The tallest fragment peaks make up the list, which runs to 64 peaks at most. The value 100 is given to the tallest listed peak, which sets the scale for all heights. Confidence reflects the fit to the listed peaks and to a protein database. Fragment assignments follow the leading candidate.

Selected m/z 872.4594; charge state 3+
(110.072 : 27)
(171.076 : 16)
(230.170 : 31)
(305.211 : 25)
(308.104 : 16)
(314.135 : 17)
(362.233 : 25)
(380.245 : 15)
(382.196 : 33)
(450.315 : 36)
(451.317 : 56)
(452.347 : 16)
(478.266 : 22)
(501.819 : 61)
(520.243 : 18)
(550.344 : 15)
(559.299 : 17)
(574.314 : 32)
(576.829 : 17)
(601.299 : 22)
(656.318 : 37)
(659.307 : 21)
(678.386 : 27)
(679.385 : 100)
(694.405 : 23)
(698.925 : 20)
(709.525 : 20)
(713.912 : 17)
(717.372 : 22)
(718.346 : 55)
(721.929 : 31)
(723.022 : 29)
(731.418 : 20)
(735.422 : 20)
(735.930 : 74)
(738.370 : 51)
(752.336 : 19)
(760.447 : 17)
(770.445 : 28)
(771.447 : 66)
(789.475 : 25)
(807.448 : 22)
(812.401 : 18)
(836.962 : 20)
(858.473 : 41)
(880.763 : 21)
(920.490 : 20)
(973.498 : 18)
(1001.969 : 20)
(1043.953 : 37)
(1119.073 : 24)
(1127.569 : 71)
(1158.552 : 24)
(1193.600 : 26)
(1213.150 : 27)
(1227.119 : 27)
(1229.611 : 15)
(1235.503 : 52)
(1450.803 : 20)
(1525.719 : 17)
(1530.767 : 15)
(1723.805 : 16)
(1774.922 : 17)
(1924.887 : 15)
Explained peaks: intact tag = 305.211; b1 = 362.233; y1 = 451.317; b3 = 574.314; y6-H2O 2+ = 694.405; b5-H2O = 770.445; y4 = 858.473; y5 = 973.498; y13-NH3 2+ = 1119.073; y13 2+ = 1127.569
Likeliest peptide: (tmtpro)-GPDTLC(cam)FDK(tmtpro)DEFMK(tmtpro)
Conf.: 90%
Calculated mass: 2614.3593 Da | Precursor error: -1.1 ppm | Cleavages seen: 5 of 13 | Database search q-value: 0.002 | Protein: Conserved oligomeric Golgi complex subunit 2 (COG2, Q14746) | Species: Homo sapiens | Neutral mass: 2614.356 Da

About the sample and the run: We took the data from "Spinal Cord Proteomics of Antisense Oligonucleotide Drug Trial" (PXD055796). Sample species: Homo sapiens. Experimental condition: run type: fraction series; material: spinal cord tissue; extract: high-pH reversed-phase peptide fraction; fraction: 87. Proteins were proteolysed with trypsin. Spectra were recorded on Orbitrap Astral using HCD fragmentation.